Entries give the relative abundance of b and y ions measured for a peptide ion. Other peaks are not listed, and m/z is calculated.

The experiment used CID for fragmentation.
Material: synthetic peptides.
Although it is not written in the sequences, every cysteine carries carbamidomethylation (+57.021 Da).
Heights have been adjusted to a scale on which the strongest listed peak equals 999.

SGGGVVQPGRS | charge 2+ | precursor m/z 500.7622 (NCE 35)
(145.061,2) b2
(202.082,8) b3
(259.104,51) b4
(262.151,15) y2
(319.172,16) y3
(322.180,9) y6^2
(358.172,485) b5
(371.714,7) y7^2
(400.225,40) y8^2
(416.225,941) y4
(428.735,46) y9^2
(448.241,393) b10^2
(457.241,413) b6
(457.246,413) y10^2
(544.284,606) y5
(585.299,438) b7
(643.352,999) y6
(682.352,8) b8
(739.373,9) b9
(742.421,44) y7
(799.442,27) y8
(856.464,7) y9
(895.474,6) b10
(913.485,2) y10

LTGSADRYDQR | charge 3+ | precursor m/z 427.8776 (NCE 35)
(152.092,31) y2^2
(175.119,2) y1
(215.139,171) b2
(272.160,3) b3
(291.138,1) y4^2
(303.178,145) y2
(351.182,3) b7^2
(359.193,4) b4
(369.188,10) y5^2
(418.204,5) y3
(426.702,1) y6^2
(462.220,21) y7^2
(490.228,92) b9^2
(505.736,36) y8^2
(534.247,999) y9^2
(545.257,1) b6
(554.257,1) b10^2
(581.268,17) y4
(584.771,383) y10^2

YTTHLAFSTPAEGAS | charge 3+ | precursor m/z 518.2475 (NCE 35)
(177.087,6) y2
(234.108,29) y3
(252.116,8) b4^2
(265.118,115) b2
(308.658,53) b5^2
(344.177,267) b6^2
(363.151,65) y4
(366.166,6) b3
(417.711,629) b7^2
(434.188,239) y5
(461.227,343) b8^2
(503.225,995) b4
(511.751,60) b9^2
(531.241,999) y6
(560.277,40) b10^2
(594.288,29) y12^2
(616.309,71) b5
(632.289,311) y7
(644.812,400) y13^2
(660.317,143) b12^2
(687.346,344) b6
(688.828,269) b13^2
(695.336,88) y14^2
(719.321,372) y8
(724.346,253) b14^2
(834.414,327) b7
(866.389,152) y9
(921.446,181) b8
(937.426,20) y10
(1022.494,260) b9
(1050.510,2) y11
(1190.584,3) b11

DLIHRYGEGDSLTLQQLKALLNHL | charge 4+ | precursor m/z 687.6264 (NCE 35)
(212.459,7) b5^3
(229.118,132) b2
(240.134,13) b4^2
(248.648,5) y4^2
(269.161,52) y2
(270.173,33) y7^3
(285.821,20) b7^3
(305.190,5) y5^2
(318.185,23) b5^2
(328.835,19) b8^3
(342.202,51) b3
(350.554,15) y9^3
(383.204,71) y3
(386.184,22) b10^3
(393.240,7) y10^3
(415.195,17) b11^3
(428.227,31) b7^2
(430.935,19) y11^3
(461.298,40) y8^2
(464.617,44) y12^3
(479.261,91) b4
(486.572,31) b13^3
(492.749,142) b8^2
(496.288,60) y4
(502.312,44) y13^3
(521.259,79) b9^2
(524.267,41) b14^3
(525.327,31) y9^2
(531.323,39) y14^3
(566.953,55) b15^3
(569.665,8) y15^3
(578.773,222) b10^2
(588.672,68) y16^3
(589.356,91) y10^2
(609.372,122) y5
(609.639,122) b16^3
(622.289,505) b11^2
(631.686,238) y17^3
(635.362,128) b5
(645.898,204) y11^2
(647.334,154) b17^3
(650.693,175) y18^3
(680.409,85) y6
(696.422,148) y12^2
(713.711,138) b19^3
(729.355,194) b13^2
(751.406,295) b20^3
(752.964,413) y13^2
(785.897,85) b14^2
(796.480,303) y14^2
(798.426,65) b6
(802.768,999) y21^3
(808.504,184) y7
(827.115,84) b22^3
(840.462,531) y22^3
(849.926,162) b15^2
(853.994,99) y15^2
(855.447,36) b7
(872.801,114) b23^3
(882.504,211) y16^2
(913.955,224) b16^2
(921.588,282) y8
(947.026,47) y17^2
(970.497,196) b17^2
(975.536,143) y18^2
(984.490,40) b8
(1034.545,27) b18^2
(1041.511,17) b9
(1049.647,35) y9
(1057.068,72) y19^2
(1070.063,139) b19^2
(1126.605,118) b20^2
(1156.538,27) b10
(1177.705,21) y10
(1183.147,45) b21^2
(1203.648,8) y21^2
(1243.570,27) b11
(1290.789,6) y11
(1356.654,10) b12
(1391.837,3) y12
(1457.702,4) b13
(1504.921,1) y13
(1570.786,4) b14
(1698.845,1) b15
(1826.903,1) b16

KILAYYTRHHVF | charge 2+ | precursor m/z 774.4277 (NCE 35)
(242.186,3) b2
(265.155,5) y2
(355.270,12) b3
(402.214,33) y3
(426.307,17) b4
(427.245,4) b7^2
(480.246,5) y7^2
(505.295,1) b8^2
(539.273,29) y4
(561.778,19) y8^2
(573.825,12) b9^2
(589.371,29) b5
(597.296,8) y9^2
(642.354,430) b10^2
(653.838,173) y10^2
(691.888,999) b11^2
(695.374,44) y5
(710.380,81) y11^2
(752.434,47) b6
(796.421,70) y6
(853.482,15) b7
(959.485,131) y7
(1009.583,72) b8
(1122.548,121) y8
(1146.642,105) b9
(1193.585,85) y9
(1283.701,11) b10
(1306.669,49) y10
(1382.769,1) b11
(1419.753,11) y11

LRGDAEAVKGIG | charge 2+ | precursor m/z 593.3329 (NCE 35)
(189.123,2) y2
(246.145,11) y3
(270.192,17) b2
(321.664,2) b6^2
(327.214,28) b3
(357.182,22) b7^2
(374.240,194) y4
(406.717,24) b8^2
(430.230,2) y9^2
(442.241,124) b4
(458.740,1) y10^2
(470.764,100) b9^2
(473.308,37) y5
(499.275,507) b10^2
(513.278,26) b5
(536.791,8) y11^2
(544.345,65) y6
(555.817,745) b11^2
(642.321,116) b6
(673.388,6) y7
(713.358,228) b7
(744.425,61) y8
(812.426,999) b8
(859.452,1) y9
(916.473,28) y10
(940.521,196) b9
(997.543,13) b10

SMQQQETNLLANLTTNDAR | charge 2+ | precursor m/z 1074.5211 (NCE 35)
(347.138,9) b3
(361.183,74) y3
(475.197,151) b4
(475.226,151) y4
(488.246,7) y9^2
(576.274,325) y5
(601.330,24) y11^2
(603.255,37) b5
(658.352,35) y12^2
(677.321,569) y6
(708.876,20) y13^2
(732.298,78) b6
(773.397,47) y14^2
(790.405,323) y7
(833.346,64) b7
(837.426,36) y15^2
(901.456,151) y16^2
(904.448,850) y8
(947.389,68) b8
(965.485,131) y17^2
(975.485,999) y9
(1031.005,77) y18^2
(1060.473,274) b9
(1088.569,528) y10
(1173.557,251) b10
(1201.654,175) y11
(1244.594,225) b11
(1315.696,183) y12
(1358.637,96) b12
(1416.744,212) y13
(1471.721,359) b13
(1545.787,140) y14
(1572.769,143) b14
(1673.816,122) b15
(1673.845,122) y15
(1787.859,48) b16
(1801.904,11) y16
(1902.886,38) b17
(1929.962,2) y17
(1973.923,42) b18

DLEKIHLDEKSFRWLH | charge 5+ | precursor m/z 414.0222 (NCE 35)
(135.084,1) y2^2
(156.077,58) y1
(204.452,1) y4^3
(228.124,6) y3^2
(229.118,46) b2
(246.138,3) b6^3
(253.475,9) y5^3
(269.161,6) y2
(282.485,14) y6^3
(300.174,3) b5^2
(306.174,6) y4^2
(322.175,4) b8^3
(325.184,28) y7^3
(358.161,19) b3
(365.189,13) b9^3
(368.198,999) y8^3
(368.703,999) b6^2
(379.708,23) y5^2
(406.540,14) y9^3
(407.887,2) b10^3
(423.224,94) y6^2
(425.245,38) b7^2
(444.235,51) y10^3
(455.240,6) y3
(482.759,799) b8^2
(486.256,19) b4
(487.272,14) y7^2
(489.921,71) y11^3
(527.616,48) y12^3
(537.954,10) b13^3
(547.280,17) b9^2
(551.793,12) y8^2
(570.314,22) y13^3
(599.340,10) b5
(609.307,23) y9^2
(611.327,8) b10^2
(611.341,8) y4
(613.328,10) y14^3
(637.676,2) b15^3
(654.843,2) b11^2
(665.849,9) y10^2
(728.378,1) b12^2
(734.378,1) y11^2
(736.399,47) b6
(758.410,1) y5
(806.428,1) b13^2
(845.442,1) y6
(849.483,1) b7
(854.968,1) y13^2
(899.468,1) b14^2
(919.489,1) y14^2
(964.510,1) b8
(973.537,1) y7
(1093.552,1) b9

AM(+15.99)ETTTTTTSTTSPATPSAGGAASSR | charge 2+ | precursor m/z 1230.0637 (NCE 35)
(349.183,5) y3
(420.220,15) y4
(449.170,8) b4
(491.257,12) y5
(548.279,14) y6
(550.218,9) b5
(565.283,4) y13^2
(605.300,55) y7
(651.265,10) b6
(659.323,1) y15^2
(676.337,31) y8
(752.313,16) b7
(753.363,5) y17^2
(763.369,27) y9
(803.887,17) y18^2
(853.361,6) b8
(860.422,999) y10
(954.408,7) b9
(955.458,3) y21^2
(961.470,228) y11
(1032.507,26) y12
(1041.440,15) b10
(1056.506,14) y23^2
(1121.027,14) y24^2
(1129.560,993) y13
(1142.488,15) b11
(1194.545,25) y25^2
(1216.592,276) y14
(1243.536,3) b12
(1317.639,176) y15
(1330.568,88) b13
(1418.687,146) y16
(1427.621,3) b14
(1498.658,54) b15
(1505.719,186) y17
(1599.705,176) b16
(1606.767,139) y18
(1707.814,111) y19
(1808.862,61) y20
(1854.827,35) b19
(1909.910,27) y21
(1911.849,7) b20
(1968.870,3) b21

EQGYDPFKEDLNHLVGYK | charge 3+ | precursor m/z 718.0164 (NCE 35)
(258.108,14) b2
(290.179,2) y5^2
(310.176,15) y2
(315.130,6) b3
(358.708,46) y6^2
(367.198,92) y3
(415.730,66) y7^2
(466.266,89) y4
(472.272,183) y8^2
(478.193,6) b4
(529.785,109) y9^2
(579.350,87) y5
(593.220,21) b5
(594.306,35) y10^2
(605.257,19) b10^2
(658.354,51) y11^2
(661.799,14) b11^2
(690.273,67) b6
(716.409,22) y6
(731.888,28) y12^2
(780.414,999) y13^2
(787.350,7) b13^2
(830.452,111) y7
(837.341,15) b7
(837.928,325) y14^2
(843.892,8) b14^2
(893.426,25) b15^2
(919.460,64) y15^2
(943.536,34) y8
(947.970,550) y16^2
(965.436,6) b8
(1003.468,71) b17^2
(1012.000,8) y17^2
(1058.563,20) y9
(1094.479,17) b9
(1187.605,19) y10
(1209.506,15) b10
(1315.700,2) y11
(1322.590,4) b11
(1436.633,1) b12
(1462.769,1) y12
(1559.822,1) y13
(1573.692,1) b13

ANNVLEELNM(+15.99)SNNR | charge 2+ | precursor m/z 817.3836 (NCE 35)
(289.162,81) y2
(300.130,78) b3
(399.199,206) b4
(403.205,138) y3
(432.703,3) y7^2
(490.237,696) y4
(497.225,4) y8^2
(512.283,213) b5
(561.746,11) y9^2
(618.288,20) y10^2
(637.272,351) y5
(641.325,169) b6
(724.844,65) y12^2
(751.315,999) y6
(770.368,211) b7
(781.865,25) y13^2
(864.399,483) y7
(883.452,331) b8
(993.442,709) y8
(997.495,146) b9
(1122.484,771) y9
(1144.530,426) b10
(1231.562,123) b11
(1235.568,814) y10
(1334.637,76) y11
(1345.605,74) b12
(1448.680,17) y12
(1459.648,82) b13

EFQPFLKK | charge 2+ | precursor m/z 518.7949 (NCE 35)
(147.113,10) y1
(275.208,98) y2
(277.118,60) b2
(316.710,8) y5^2
(380.739,18) y6^2
(388.292,101) y3
(405.177,85) b3
(445.742,3) b7^2
(454.274,246) y7^2
(535.360,24) y4
(632.413,999) y5
(649.298,14) b5
(760.472,175) y6
(762.382,88) b6
(890.477,54) b7
(907.540,7) y7